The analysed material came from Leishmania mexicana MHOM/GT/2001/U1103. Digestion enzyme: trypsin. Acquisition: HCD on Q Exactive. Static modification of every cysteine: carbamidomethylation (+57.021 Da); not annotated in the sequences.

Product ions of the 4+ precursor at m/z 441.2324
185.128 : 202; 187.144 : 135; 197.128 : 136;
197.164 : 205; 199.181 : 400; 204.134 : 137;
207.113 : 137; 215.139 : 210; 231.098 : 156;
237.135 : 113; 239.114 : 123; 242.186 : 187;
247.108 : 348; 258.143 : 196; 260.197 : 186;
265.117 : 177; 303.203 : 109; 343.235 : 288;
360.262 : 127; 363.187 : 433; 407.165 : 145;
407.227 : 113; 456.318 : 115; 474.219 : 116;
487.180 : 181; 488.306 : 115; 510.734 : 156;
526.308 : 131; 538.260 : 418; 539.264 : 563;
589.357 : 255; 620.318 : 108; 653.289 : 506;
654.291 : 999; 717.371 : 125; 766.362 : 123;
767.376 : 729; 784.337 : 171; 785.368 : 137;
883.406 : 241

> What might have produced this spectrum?
  KITINATHVEYESEK [very strong]

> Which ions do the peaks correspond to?
363.187 y3+
784.337 y6+
883.406 y7+
510.734 y8++
242.186 b2+
343.235 b3+
456.318 b4+
258.143 y2-H2O+
474.219 y4-H2O+

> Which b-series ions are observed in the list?
b2, b3 and b4.